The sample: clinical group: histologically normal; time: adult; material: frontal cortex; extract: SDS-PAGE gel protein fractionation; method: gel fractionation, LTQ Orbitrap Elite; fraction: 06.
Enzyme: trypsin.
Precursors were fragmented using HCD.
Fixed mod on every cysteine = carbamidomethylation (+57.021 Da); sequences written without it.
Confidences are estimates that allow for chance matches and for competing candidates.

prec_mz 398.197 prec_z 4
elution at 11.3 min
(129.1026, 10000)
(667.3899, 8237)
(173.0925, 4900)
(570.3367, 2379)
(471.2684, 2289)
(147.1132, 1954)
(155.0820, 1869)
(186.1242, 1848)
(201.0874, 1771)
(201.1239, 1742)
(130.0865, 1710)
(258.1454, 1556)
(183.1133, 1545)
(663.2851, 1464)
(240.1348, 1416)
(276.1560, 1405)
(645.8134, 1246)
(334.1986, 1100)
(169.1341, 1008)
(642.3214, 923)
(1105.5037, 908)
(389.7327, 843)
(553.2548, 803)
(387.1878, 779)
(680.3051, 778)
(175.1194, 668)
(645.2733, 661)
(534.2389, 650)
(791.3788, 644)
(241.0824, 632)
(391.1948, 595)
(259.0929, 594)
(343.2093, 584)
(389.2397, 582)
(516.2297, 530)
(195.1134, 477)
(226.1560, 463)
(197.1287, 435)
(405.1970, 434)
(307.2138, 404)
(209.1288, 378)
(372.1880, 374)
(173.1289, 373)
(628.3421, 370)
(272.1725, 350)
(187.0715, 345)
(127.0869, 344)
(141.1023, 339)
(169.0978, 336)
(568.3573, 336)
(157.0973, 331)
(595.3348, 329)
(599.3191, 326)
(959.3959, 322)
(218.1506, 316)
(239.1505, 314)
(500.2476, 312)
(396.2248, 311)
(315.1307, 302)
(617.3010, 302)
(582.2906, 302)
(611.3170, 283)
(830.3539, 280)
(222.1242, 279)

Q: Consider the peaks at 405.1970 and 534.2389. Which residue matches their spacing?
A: They sit 129.0419 apart, and that matches glutamate (E) (residue mass 129.0426).

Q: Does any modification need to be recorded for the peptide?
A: None to report.

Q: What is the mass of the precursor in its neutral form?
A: Neutral mass: 1588.759 Da; formula: (m/z − 1.00728) × 4.

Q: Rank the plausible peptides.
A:
1. AEVGKGEQKEEEEK - secure, 99%

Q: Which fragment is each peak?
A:
129.1026,y1-18
173.0925,a2
147.1132,y1
201.0874,b2
130.0865,y1-17
258.1454,y2-18
663.2851,y5
276.1560,y2
645.8134,y11^2+
1105.5037,y9
553.2548,y9^2+
387.1878,y3-18
645.2733,y5-18
534.2389,y4
791.3788,y6
391.1948,b8-18^2+
516.2297,y4-18
405.1970,y3
372.1880,GKGE internal
315.1307,GEQ internal
617.3010,y10^2+

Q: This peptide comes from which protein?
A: Neurofilament medium polypeptide (NEFM, P07197), residues 694 to 707.

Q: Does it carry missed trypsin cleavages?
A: Missed cleavages: 2; C-terminal to K5 and K9.

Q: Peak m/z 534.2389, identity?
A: The peak at m/z 534.2389 is the ion y4, which here means the last 4 residues (EEEK), charge 1+.